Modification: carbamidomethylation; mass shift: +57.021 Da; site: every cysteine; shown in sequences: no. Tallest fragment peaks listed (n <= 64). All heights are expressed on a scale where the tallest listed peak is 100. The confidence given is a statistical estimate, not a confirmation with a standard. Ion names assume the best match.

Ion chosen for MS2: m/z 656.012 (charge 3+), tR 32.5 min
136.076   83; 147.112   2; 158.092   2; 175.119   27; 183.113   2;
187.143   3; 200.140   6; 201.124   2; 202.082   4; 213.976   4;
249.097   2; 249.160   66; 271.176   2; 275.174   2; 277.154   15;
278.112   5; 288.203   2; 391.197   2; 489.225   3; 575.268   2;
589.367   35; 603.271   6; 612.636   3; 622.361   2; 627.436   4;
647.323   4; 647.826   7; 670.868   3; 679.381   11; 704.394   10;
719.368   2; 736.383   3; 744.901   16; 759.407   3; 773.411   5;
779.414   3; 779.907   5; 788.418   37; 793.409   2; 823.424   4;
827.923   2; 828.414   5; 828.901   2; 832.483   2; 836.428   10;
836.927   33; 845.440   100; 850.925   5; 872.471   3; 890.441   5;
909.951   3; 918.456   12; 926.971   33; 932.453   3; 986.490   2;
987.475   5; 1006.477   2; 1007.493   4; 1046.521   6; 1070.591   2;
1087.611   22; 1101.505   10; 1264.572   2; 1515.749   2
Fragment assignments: 175.119: y1, 288.203: y2, 589.367: y5, 704.394: y6, 832.483: y7, 1087.611: y10, 622.361: y11^2, 679.381: y12^2, 744.901: y13^2, 788.418: y14^2, 845.440: y15^2, 926.971: y16^2, 277.154: b2, 391.197: b3, 158.092: y1-17, 271.176: y2-17, 1070.591: y10-17, 670.868: y12-17^2, 736.383: y13-17^2, 779.414: y14-18^2, 779.907: y14-17^2, 836.428: y15-18^2, 836.927: y15-17^2, 918.456: y16-17^2, 249.160: a2, 202.082: int NS, 278.112: int YN, 489.225: int SMNR, 136.076: Imm-Y
Sequences that fit:
1. LYNSMNRPGTKDSTLIR, confident
Elemental formula: C83H140N26O27S
Monoisotopic mass: 1965.0102 Da
Bond coverage: 12 of 16
Source protein: Annexin (DPMN_098065, A0A9D4R6A9)
Taxon: Dreissena polymorpha
Observed mass: 1965.014 Da

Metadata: The analysed material came from Dreissena polymorpha. Protease for the digest: trypsin. Acquired on Q Exactive.